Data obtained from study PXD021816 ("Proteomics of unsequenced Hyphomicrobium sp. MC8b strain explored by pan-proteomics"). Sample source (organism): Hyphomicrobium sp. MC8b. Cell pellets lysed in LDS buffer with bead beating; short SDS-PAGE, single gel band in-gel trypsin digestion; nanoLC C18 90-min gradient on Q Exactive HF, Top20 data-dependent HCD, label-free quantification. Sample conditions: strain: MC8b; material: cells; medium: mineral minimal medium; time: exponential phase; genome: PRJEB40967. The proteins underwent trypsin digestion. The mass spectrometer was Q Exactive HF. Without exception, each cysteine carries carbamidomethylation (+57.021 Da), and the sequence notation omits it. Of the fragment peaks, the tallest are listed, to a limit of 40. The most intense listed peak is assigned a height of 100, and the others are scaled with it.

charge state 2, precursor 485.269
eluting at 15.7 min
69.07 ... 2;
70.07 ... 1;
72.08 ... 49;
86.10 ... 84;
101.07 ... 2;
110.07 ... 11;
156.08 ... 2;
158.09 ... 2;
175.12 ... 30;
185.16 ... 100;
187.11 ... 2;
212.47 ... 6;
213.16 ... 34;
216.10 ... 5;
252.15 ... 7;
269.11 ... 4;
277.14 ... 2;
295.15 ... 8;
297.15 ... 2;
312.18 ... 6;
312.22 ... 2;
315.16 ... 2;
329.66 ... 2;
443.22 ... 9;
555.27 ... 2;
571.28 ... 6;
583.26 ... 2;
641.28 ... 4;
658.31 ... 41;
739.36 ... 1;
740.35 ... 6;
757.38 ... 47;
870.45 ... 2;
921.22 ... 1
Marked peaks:
175.12 y1 +R
312.18 y2 +H
443.22 y3 +M
571.28 y4 +Q
658.31 y5 +S
329.66 y5^2
757.38 y6 +V
870.45 y7 +I
213.16 b2 +VI
312.22 b3 +V
158.09 y1-NH3
295.15 y2-NH3
641.28 y5-NH3
739.36 y6-H2O
740.35 y6-NH3
185.16 a2
187.11 internal VS
216.10 internal SQ
269.11 internal MH
72.08 immonium V
86.10 immonium L/I
101.07 immonium Q
110.07 immonium H
Interpretation: VIVSQMHR
P(correct): 0.99
Mods: none
Formula: C41H72N14O11S
Intensity explained: 94%
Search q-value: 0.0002
Precursor neutral mass: 968.523 Da
Stretches of unproven order: none